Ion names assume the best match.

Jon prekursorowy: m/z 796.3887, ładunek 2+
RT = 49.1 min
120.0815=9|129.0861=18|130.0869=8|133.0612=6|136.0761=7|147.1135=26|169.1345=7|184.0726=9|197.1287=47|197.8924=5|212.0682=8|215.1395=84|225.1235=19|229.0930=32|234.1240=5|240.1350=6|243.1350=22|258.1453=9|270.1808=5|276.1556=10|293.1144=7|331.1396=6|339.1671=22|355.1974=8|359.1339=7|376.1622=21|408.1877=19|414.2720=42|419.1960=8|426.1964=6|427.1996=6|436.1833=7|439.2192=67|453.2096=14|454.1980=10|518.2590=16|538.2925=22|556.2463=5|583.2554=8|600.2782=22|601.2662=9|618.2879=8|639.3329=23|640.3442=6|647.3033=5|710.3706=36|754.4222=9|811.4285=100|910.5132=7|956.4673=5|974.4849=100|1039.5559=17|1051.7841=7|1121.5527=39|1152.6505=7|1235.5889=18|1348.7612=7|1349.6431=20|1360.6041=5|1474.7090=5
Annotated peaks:
ion	m/z
y1	147.1135
y2	276.1556
y3	439.2192
y4	538.2925
y5	639.3329
y6	710.3706
y7	811.4285
y8	974.4849
y9	1121.5527
y10	1235.5889
y11	1349.6431
b2	243.1350
b5	618.2879
y1-17	130.0869
y2-18	258.1453
y8-18	956.4673
b2-18	225.1235
b3-18	339.1671
b4-18	453.2096
b4-17	454.1980
b5-18	600.2782
b5-17	601.2662
a2	215.1395
internal-NN	229.0930
internal-YE	293.1144
internal-NNF	376.1622
immonium F	120.0815
immonium Y	136.0761
Match: EINNFYTATVYEK (0.99)
Modified residues: none; Molecular formula: C73H106N16O24; Share of listed intensity explained: 70%; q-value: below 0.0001; Species: Brucella abortus
Probably co-isolated: DQPVIEVGPGPGGLTR, 2+, precursor 796.43. Ions: y8 754.4222, y10 910.5132, y11 1039.5559, y14 1348.7612

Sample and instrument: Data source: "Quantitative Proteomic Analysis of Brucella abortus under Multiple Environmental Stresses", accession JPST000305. Source organism: Brucella abortus. Sample conditions: strain: 104-M; material: cells. Proteins were subjected to digestion with trypsin. Run on Q Exactive.